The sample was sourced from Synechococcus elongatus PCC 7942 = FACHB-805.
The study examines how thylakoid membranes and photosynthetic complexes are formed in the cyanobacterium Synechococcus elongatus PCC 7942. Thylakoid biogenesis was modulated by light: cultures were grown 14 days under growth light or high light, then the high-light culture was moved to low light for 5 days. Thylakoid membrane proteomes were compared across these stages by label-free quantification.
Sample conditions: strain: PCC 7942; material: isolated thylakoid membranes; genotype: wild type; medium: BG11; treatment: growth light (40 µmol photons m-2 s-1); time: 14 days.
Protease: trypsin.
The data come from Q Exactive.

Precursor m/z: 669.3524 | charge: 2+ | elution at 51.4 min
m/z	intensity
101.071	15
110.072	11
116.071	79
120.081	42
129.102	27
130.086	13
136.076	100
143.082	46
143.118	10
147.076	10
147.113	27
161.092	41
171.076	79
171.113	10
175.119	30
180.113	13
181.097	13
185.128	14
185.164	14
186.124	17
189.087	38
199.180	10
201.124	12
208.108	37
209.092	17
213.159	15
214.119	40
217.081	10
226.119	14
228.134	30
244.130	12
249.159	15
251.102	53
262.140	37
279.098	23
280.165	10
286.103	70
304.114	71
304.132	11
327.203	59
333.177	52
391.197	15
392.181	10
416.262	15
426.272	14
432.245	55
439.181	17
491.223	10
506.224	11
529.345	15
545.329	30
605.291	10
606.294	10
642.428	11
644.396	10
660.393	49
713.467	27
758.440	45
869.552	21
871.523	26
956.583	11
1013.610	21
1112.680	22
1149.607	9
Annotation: imm(Y) (136.08), b2-H2O (171.08), b3 (304.11), b3-H2O (286.10), internal INV (327.20), y4 (432.25), internal DY-CO (251.10), y3 (333.18), y7 (758.44), a2 (161.09), internal NV (214.12), b2 (189.09), y2 (262.14), internal IN (228.13), y5 (545.33), y1-H2O (129.10), y1 (147.11), y8 (871.52), internal DY (279.10), internal NV-CO (186.12), internal VI (213.16), internal YIN (391.20), internal NVIV (426.27), internal VI-CO (185.16), y1-NH3 (130.09), y2-H2O (244.13), internal DYIN (506.22), y6 (644.40), internal VA-CO (143.12), internal DYI (392.18), internal TD (217.08), internal VA (171.11), y10 (1149.61)
Candidates, best first:
1. STDYINVIVADK - 0.99
Chemical formula: C59H96N14O21; Intensity explained: 63%; Bonds covered: 10 of 11; Species: Synechococcus elongatus; Order taken from the database: S1-T2